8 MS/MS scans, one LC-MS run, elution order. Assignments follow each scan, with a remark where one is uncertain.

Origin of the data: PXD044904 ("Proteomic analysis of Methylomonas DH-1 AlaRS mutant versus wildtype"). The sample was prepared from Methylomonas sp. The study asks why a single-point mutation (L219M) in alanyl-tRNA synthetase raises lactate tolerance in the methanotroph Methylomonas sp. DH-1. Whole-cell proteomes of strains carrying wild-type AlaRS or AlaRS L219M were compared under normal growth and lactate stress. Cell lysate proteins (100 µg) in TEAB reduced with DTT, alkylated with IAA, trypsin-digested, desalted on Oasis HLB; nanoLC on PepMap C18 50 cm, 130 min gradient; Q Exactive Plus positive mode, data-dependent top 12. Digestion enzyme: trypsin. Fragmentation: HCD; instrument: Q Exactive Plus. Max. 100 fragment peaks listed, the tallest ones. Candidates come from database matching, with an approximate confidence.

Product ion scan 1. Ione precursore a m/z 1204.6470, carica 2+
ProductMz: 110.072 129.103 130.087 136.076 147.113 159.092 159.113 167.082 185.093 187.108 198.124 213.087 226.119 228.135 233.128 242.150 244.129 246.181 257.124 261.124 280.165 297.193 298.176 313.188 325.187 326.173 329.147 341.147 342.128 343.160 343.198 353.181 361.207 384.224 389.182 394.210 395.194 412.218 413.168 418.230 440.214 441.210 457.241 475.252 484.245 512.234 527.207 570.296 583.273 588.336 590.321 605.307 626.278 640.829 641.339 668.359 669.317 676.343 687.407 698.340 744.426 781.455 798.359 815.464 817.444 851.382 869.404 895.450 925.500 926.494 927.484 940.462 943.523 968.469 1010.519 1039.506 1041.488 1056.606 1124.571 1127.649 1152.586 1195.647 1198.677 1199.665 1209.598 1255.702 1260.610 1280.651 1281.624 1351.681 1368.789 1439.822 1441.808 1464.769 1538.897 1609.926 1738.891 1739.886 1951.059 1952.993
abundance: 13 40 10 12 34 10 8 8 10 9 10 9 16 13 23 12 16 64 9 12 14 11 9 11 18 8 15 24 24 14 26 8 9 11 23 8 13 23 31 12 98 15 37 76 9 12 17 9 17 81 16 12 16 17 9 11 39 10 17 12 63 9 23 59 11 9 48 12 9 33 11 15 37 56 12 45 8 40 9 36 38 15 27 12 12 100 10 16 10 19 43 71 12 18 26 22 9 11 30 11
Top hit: KDVNPDEAVALGAAIQAGVLGGDVK isolated at M+1
Probability: 99%
Elemental formula: C104H175N29O36
Monoisotopic mass: 2406.2755 Da
Explained intensity: 76%
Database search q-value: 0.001
Residues whose order the peaks leave open: K1-D2, P5-D6
Annotation: 147.11 -> y1 +K, 246.18 -> y2 +V, 361.21 -> y3 +D, 418.23 -> y4 +G, 475.25 -> y5 +G, 588.34 -> y6 +L, 687.41 -> y7 +V, 744.43 -> y8 +G, 815.46 -> y9 +A, 943.52 -> y10 +Q, 1056.61 -> y11 +I, 1127.65 -> y12 +A, 1198.68 -> y13 +A, 1255.70 -> y14 +G, 1368.79 -> y15 +L, 1439.82 -> y16 +A, 1538.90 -> y17 +V, 1609.93 -> y18 +A, 1951.06 -> y21 +PDE, 244.13 -> b2 +KD, 343.20 -> b3 +V, 457.24 -> b4 +N, 669.32 -> b6 +PD, 798.36 -> b7 +E, 869.40 -> b8 +A, 968.47 -> b9 +V, 1039.51 -> b10 +A, 1152.59 -> b11 +L, 605.31 -> b12++ +G, 1280.65 -> b13 +A, 640.83 -> b13++, 1351.68 -> b14 +A, 676.34 -> b14++, 1464.77 -> b15 +I, 129.10 -> y1-H2O, 130.09 -> y1-NH3, 925.50 -> y10-H2O, 926.49 -> y10-NH3, 226.12 -> b2-H2O, 325.19 -> b3-H2O, 326.17 -> b3-NH3, 440.21 -> b4-NH3, 851.38 -> b8-H2O, 185.09 -> int. PD-CO, 213.09 -> int. PD, 228.14 -> int. AGV, 242.15 -> int. IQ, 257.12 -> int. QAG, 313.19 -> int. AIQ, 329.15 -> int. DVN, 342.13 -> int. PDE, 343.16 -> int. LGGD, 384.22 -> int. AAIQ, 413.17 -> int. PDEA, 512.23 -> int. PDEAV, 583.27 -> int. PDEAVA

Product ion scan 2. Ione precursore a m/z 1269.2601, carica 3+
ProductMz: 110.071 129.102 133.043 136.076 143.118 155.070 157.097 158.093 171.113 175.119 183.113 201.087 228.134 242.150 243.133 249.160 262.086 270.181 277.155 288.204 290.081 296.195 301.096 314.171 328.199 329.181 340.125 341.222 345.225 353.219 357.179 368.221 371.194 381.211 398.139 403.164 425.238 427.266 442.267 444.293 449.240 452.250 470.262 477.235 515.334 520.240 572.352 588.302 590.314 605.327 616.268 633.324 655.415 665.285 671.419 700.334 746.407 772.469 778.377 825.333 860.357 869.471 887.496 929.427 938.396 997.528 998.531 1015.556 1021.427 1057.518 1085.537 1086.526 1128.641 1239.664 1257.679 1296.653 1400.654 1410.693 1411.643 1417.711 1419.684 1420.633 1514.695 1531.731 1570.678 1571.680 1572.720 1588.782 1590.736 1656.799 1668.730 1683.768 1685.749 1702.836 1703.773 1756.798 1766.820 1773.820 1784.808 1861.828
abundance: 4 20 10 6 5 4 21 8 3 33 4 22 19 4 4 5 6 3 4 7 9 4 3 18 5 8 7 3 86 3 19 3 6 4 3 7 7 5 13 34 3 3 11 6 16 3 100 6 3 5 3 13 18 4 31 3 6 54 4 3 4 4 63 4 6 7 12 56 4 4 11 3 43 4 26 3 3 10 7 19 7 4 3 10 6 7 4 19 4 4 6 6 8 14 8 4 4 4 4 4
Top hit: GVAELYISDHPLDC[Carbamidomethyl]LTC[Carbamidomethyl]SANGNC[Carbamidomethyl]ELQDTVGAVGLR isolated at M+1
Probability: 98%
Elemental formula: C158H254N46O57S3
Monoisotopic mass: 3803.7553 Da
Explained intensity: 79%
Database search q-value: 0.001
Residues whose order the peaks leave open: G1-V2, S8-H10, P11-D13, C14-N20, G21-N22
Annotation: 175.12 -> y1 +R, 288.20 -> y2 +L, 345.23 -> y3 +G, 444.29 -> y4 +V, 515.33 -> y5 +A, 572.35 -> y6 +G, 671.42 -> y7 +V, 772.47 -> y8 +T, 887.50 -> y9 +D, 1015.56 -> y10 +Q, 1128.64 -> y11 +L, 1257.68 -> y12 +E, 1417.71 -> y13 +C[Carbamidomethyl], 1588.78 -> y15 +GN, 157.10 -> b2 +GV, 228.13 -> b3 +A, 357.18 -> b4 +E, 470.26 -> b5 +L, 633.32 -> b6 +Y, 746.41 -> b7 +I, 1085.54 -> b10 +SDH, 1410.69 -> b13 +PLD, 158.09 -> y1-NH3, 328.20 -> y3-NH3, 427.27 -> y4-NH3, 998.53 -> y10-NH3, 1239.66 -> y12-H2O, 1420.63 -> y26-NH3++, 452.25 -> b5-H2O, 129.10 -> a2, 329.18 -> a4, 442.27 -> a5, 605.33 -> a6, 143.12 -> int. VA-CO, 171.11 -> int. VA, 201.09 -> int. AE, 242.15 -> int. LQ, 243.13 -> int. EL, 249.16 -> int. LY-CO, 262.09 -> int. TC[Carbamidomethyl], 270.18 -> int. VGL, 277.16 -> int. LY, 290.08 -> int. C[Carbamidomethyl]E, 314.17 -> int. AEL, 340.13 -> int. SDH, 371.19 -> int. ELQ, 403.16 -> int. C[Carbamidomethyl]EL, 477.24 -> int. AELY, 700.33 -> int. PLDC[Carbamidomethyl]LT, 110.07 -> imm H, 133.04 -> imm C(cam), 136.08 -> imm Y

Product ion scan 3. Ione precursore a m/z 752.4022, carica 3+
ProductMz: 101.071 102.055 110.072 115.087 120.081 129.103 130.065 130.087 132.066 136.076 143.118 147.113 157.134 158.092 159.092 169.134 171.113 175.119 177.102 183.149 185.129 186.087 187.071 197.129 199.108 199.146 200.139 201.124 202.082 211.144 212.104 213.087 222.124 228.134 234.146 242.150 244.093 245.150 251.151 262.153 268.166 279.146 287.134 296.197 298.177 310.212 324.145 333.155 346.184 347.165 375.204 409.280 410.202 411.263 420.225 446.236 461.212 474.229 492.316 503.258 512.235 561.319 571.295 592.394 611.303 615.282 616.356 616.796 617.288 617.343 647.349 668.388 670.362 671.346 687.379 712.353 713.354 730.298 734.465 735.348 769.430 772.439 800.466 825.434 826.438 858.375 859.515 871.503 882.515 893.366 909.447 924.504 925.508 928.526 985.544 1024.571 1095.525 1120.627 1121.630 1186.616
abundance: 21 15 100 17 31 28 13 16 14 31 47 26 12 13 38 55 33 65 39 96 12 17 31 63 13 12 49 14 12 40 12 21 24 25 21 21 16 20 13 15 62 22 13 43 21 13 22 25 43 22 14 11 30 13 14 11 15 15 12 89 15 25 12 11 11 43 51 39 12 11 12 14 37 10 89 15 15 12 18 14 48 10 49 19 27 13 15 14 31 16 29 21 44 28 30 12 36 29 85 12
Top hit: TPVIC[Carbamidomethyl]VVIGEGGSGGALAIGVGDR isolated at M+1
Probability: 99%
Elemental formula: C96H164N28O32S
Monoisotopic mass: 2253.1787 Da
Explained intensity: 27%
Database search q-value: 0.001
Residues whose order the peaks leave open: T1-P2, G9-E10, G11-S13, A18-I19, G22-D23
Annotation: 175.12 -> y1 +R, 347.17 -> y3 +GD, 446.24 -> y4 +V, 503.26 -> y5 +G, 687.38 -> y7 +AI, 800.47 -> y8 +L, 871.50 -> y9 +A, 928.53 -> y10 +G, 985.54 -> y11 +G, 1186.62 -> y14 +GGS, 199.11 -> b2 +TP, 298.18 -> b3 +V, 411.26 -> b4 +I, 571.30 -> b5 +C[Carbamidomethyl], 670.36 -> b6 +V, 769.43 -> b7 +V, 882.52 -> b8 +I, 158.09 -> y1-NH3, 171.11 -> a2, 186.09 -> int. GGA, 202.08 -> int. GGS, 242.15 -> int. GAL, 244.09 -> int. GEG, 310.21 -> int. PVI, 102.06 -> imm E

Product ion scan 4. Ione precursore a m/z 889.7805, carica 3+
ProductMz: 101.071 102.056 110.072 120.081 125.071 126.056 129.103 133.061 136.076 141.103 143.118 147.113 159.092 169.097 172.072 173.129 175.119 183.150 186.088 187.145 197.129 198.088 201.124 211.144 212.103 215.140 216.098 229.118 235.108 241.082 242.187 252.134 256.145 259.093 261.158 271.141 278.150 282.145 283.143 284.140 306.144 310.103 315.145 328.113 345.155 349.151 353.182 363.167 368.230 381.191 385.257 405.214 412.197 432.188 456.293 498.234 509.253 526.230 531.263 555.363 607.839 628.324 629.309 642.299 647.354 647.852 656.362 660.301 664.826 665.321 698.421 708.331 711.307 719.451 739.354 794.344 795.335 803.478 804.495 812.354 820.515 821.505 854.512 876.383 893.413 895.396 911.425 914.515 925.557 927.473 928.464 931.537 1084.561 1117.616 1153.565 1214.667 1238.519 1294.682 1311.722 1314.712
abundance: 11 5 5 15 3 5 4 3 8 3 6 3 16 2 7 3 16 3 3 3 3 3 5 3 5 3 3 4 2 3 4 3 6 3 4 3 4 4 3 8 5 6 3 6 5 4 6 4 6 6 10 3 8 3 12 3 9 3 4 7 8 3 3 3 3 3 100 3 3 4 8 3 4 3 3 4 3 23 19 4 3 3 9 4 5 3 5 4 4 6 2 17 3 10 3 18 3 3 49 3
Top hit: FSQYGQTVEESVPPWQFTVAPLR isolated at M+1
Probability: 99%
Elemental formula: C124H180N30O36
Monoisotopic mass: 2665.3177 Da
Explained intensity: 69%
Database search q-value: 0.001
Residues whose order the peaks leave open: F1-S2, G5-Q6, E9-V12, F17-T18, P21-L22
Annotation: 175.12 -> y1 +R, 385.26 -> y3 +PL, 456.29 -> y4 +A, 555.36 -> y5 +V, 803.48 -> y7 +FT, 931.54 -> y8 +Q, 1117.62 -> y9 +W, 1214.67 -> y10 +P, 607.84 -> y10++, 1311.72 -> y11 +P, 656.36 -> y11++, 235.11 -> b2 +FS, 363.17 -> b3 +Q, 526.23 -> b4 +Y, 711.31 -> b6 +GQ, 812.35 -> b7 +T, 911.43 -> b8 +V, 368.23 -> y3-NH3, 914.52 -> y8-NH3, 647.35 -> y11-H2O++, 647.85 -> y11-NH3++, 345.16 -> b3-H2O, 794.34 -> b7-H2O, 795.34 -> b7-NH3, 893.41 -> b8-H2O, 498.23 -> a4, 141.10 -> int. AP-CO, 169.10 -> int. AP, 173.13 -> int. TV-CO, 183.15 -> int. PL-CO, 186.09 -> int. GQ, 197.13 -> int. VP, 198.09 -> int. SQ-H2O, 201.12 -> int. TV, 211.14 -> int. PL, 216.10 -> int. SQ, 229.12 -> int. VE, 241.08 -> int. EE-H2O, 256.15 -> int. PW-CO, 259.09 -> int. EE, 284.14 -> int. PW, 315.15 -> int. WQ, 349.15 -> int. QYG, 381.19 -> int. PPW, 412.20 -> int. PWQ, 509.25 -> int. PPWQ, 101.07 -> imm Q, 102.06 -> imm E, 120.08 -> imm F, 136.08 -> imm Y, 159.09 -> imm W

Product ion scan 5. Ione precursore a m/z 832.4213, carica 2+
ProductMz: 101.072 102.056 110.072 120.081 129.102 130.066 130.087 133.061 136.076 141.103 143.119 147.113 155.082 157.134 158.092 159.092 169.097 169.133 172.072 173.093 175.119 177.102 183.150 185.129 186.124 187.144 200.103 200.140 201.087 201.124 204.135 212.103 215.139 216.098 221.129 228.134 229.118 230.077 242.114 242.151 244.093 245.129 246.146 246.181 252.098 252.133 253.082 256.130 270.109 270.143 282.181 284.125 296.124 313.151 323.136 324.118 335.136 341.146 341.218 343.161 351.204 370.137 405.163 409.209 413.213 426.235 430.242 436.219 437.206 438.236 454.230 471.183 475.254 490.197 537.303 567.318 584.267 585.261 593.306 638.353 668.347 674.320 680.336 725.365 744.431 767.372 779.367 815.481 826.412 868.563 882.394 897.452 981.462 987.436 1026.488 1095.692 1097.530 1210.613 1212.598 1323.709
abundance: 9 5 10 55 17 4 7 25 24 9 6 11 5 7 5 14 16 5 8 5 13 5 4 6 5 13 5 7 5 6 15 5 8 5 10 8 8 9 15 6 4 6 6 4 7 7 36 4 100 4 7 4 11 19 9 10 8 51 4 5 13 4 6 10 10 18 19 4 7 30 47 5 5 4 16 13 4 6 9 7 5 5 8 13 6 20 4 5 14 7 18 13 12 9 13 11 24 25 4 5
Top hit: [Carbamidomethyl]-DPAILAEATGMVSFGK
Probability: 60%
Alternative assignments: D[Carbamidomethyl]PAILAEATGMVSFGK (10%)
Annotation for the leading candidate: 147.11 -> y1 +K, 204.14 -> y2 +G, 351.20 -> y3 +F, 438.24 -> y4 +S, 537.30 -> y5 +V, 668.35 -> y6 +M, 725.37 -> y7 +G, 826.41 -> y8 +T, 897.45 -> y9 +A, 1026.49 -> y10 +E, 1097.53 -> y11 +A, 1210.61 -> y12 +L, 1323.71 -> y13 +I, 270.11 -> b2 +[Carbamidomethyl]-DP, 341.15 -> b3 +A, 454.23 -> b4 +I, 567.32 -> b5 +L, 638.35 -> b6 +A, 129.10 -> y1-H2O, 130.09 -> y1-NH3, 186.12 -> y2-H2O, 252.10 -> b2-H2O, 323.14 -> b3-H2O, 436.22 -> b4-H2O, 242.11 -> a2, 313.15 -> a3, 426.24 -> a4, 141.10 -> int. PA-CO, 155.08 -> int. AT-H2O, 157.13 -> int. AI-CO, 169.10 -> int. PA, 173.09 -> int. AT, 185.13 -> int. AI, 201.09 -> int. AE, 282.18 -> int. PAI, 102.06 -> imm E, 120.08 -> imm F

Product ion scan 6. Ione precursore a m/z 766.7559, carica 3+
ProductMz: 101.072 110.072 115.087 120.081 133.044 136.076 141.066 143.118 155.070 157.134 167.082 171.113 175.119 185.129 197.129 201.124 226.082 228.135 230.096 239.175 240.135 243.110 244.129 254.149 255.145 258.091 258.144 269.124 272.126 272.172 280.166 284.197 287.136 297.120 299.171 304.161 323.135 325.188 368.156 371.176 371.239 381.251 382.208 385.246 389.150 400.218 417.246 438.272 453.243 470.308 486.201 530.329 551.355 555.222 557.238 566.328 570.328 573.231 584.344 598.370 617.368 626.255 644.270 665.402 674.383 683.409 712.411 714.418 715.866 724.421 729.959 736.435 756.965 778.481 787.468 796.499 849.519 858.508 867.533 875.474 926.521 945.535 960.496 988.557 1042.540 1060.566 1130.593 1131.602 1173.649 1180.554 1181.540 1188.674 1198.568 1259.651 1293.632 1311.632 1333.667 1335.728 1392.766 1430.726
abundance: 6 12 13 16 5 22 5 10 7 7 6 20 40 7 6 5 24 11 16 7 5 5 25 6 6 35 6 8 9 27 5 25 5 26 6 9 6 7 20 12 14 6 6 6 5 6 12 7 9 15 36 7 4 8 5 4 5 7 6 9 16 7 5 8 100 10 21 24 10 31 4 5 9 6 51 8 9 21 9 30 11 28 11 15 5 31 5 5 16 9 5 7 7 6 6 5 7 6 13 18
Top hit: VAILTAGGLAPC[Carbamidomethyl]LN[Deamidated]SAIGSLIER isolated at M+1
Probability: 90%
Elemental formula: C100H173N27O32S
Monoisotopic mass: 2296.2461 Da
Explained intensity: 46%
Residues whose order the peaks leave open: V1-A2, L4-G8
Annotation: 175.12 -> y1 +R, 304.16 -> y2 +E, 417.25 -> y3 +I, 530.33 -> y4 +L, 617.37 -> y5 +S, 674.38 -> y6 +G, 787.47 -> y7 +I, 858.51 -> y8 +A, 945.54 -> y9 +S, 1060.57 -> y10 +N[Deamidated], 1173.65 -> y11 +L, 1333.67 -> y12 +C[Carbamidomethyl], 1430.73 -> y13 +P, 715.87 -> y13++, 171.11 -> b2 +VA, 284.20 -> b3 +I, 683.41 -> b8, 796.50 -> b9 +L, 867.53 -> b10 +A, 287.14 -> y2-NH3, 400.22 -> y3-NH3, 551.36 -> b6-H2O, 665.40 -> b8-H2O, 778.48 -> b9-H2O, 849.52 -> b10-H2O, 143.12 -> a2, 228.14 -> int. GGL, 240.14 -> int. IGS-H2O, 258.14 -> int. IGS, 299.17 -> int. AGGL, 371.18 -> int. PC[Carbamidomethyl]L, 389.15 -> int. C[Carbamidomethyl]LN[Deamidated], 486.20 -> int. PC[Carbamidomethyl]LN[Deamidated], 573.23 -> int. PC[Carbamidomethyl]LN[Deamidated]S, 644.27 -> int. PC[Carbamidomethyl]LN[Deamidated]SA, 133.04 -> imm C(cam)

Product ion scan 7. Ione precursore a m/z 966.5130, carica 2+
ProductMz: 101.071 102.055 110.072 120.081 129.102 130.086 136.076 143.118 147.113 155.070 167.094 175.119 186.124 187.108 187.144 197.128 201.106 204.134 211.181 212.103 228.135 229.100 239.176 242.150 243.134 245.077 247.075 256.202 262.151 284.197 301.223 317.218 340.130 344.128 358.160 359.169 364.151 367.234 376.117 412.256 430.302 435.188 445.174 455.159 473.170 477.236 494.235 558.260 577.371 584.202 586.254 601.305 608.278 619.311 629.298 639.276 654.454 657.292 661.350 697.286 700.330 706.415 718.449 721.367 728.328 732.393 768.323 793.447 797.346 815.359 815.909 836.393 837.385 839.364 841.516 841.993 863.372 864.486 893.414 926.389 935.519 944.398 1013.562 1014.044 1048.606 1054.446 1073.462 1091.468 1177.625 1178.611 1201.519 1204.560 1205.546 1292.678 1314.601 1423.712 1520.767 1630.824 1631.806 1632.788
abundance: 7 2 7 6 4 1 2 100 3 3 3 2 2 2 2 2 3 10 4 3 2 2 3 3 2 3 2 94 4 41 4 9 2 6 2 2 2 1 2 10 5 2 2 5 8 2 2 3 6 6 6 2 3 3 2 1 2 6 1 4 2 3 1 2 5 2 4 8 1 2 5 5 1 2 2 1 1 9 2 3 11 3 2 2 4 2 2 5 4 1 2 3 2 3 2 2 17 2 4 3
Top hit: [Carbamidomethyl]-ILQPMDELAASEFLLGK
Probability: 70%
Annotation: 147.11 -> y1 +K, 204.13 -> y2 +G, 317.22 -> y3 +L, 430.30 -> y4 +L, 577.37 -> y5 +F, 706.42 -> y6 +E, 793.45 -> y7 +S, 864.49 -> y8 +A, 935.52 -> y9 +A, 1048.61 -> y10 +L, 1292.68 -> y12 +DE, 1423.71 -> y13 +M, 1520.77 -> y14 +P, 284.20 -> b2 +[Carbamidomethyl]-IL, 412.26 -> b3 +Q, 129.10 -> y1-H2O, 130.09 -> y1-NH3, 186.12 -> y2-H2O, 187.11 -> y2-NH3, 1630.82 -> y15-H2O, 1631.81 -> y15-NH3, 815.91 -> y15-H2O++, 143.12 -> a1, 256.20 -> a2, 201.11 -> int. PM-CO, 229.10 -> int. PM, 242.15 -> int. LQ, 243.13 -> int. EL, 245.08 -> int. DE, 247.08 -> int. MD, 344.13 -> int. PMD, 358.16 -> int. DEL, 364.15 -> int. SEF, 376.12 -> int. MDE, 435.19 -> int. ASEF, 473.17 -> int. PMDE, 477.24 -> int. SEFL, 586.25 -> int. PMDEL, 657.29 -> int. PMDELA, 101.07 -> imm Q, 102.06 -> imm E, 120.08 -> imm F

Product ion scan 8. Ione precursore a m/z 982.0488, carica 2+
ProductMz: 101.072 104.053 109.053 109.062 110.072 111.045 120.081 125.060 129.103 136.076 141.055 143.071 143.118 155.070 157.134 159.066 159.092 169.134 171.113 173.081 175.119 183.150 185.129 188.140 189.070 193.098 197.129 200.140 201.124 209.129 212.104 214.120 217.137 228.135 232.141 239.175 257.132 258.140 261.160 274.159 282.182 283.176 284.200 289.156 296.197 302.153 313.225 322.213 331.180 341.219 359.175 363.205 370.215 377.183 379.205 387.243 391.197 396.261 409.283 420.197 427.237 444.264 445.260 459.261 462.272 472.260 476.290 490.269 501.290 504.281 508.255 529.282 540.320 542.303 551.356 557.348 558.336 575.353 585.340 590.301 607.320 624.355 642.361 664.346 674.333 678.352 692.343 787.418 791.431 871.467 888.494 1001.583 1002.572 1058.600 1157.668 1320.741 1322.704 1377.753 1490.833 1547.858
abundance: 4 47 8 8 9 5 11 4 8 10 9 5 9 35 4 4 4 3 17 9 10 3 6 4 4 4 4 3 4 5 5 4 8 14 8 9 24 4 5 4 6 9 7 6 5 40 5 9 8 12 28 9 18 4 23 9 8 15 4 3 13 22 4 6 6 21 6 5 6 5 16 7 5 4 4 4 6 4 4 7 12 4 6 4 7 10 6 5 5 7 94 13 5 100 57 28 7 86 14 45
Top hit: IGMIGLGYVGLPLAVEFGR isolated at M+1
Probability: 99%
Elemental formula: C92H148N22O23S
Monoisotopic mass: 1961.0808 Da
Explained intensity: 67%
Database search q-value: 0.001
Residues whose order the peaks leave open: I1-G2
Annotation: 175.12 -> y1 +R, 232.14 -> y2 +G, 379.21 -> y3 +F, 508.26 -> y4 +E, 607.32 -> y5 +V, 678.35 -> y6 +A, 791.43 -> y7 +L, 888.49 -> y8 +P, 1001.58 -> y9 +L, 501.29 -> y9++, 1058.60 -> y10 +G, 1157.67 -> y11 +V, 1320.74 -> y12 +Y, 1377.75 -> y13 +G, 1490.83 -> y14 +L, 1547.86 -> y15 +G, 171.11 -> b2 +IG, 302.15 -> b3 +M, 472.26 -> b5 +IG, 585.34 -> b6 +L, 642.36 -> b7 +G, 590.30 -> y5-NH3, 871.47 -> y8-NH3, 624.36 -> b7-H2O, 787.42 -> b8-H2O, 143.12 -> a2, 274.16 -> a3, 444.26 -> a5, 557.35 -> a6, 157.13 -> int. LA-CO, 185.13 -> int. LA, 189.07 -> int. GM, 228.14 -> int. GLG, 282.18 -> int. PLA, 284.20 -> int. IGL, 341.22 -> int. IGLG, 359.18 -> int. GMIG, 377.18 -> int. GYVG, 391.20 -> int. GLGY, 104.05 -> imm M, 120.08 -> imm F, 136.08 -> imm Y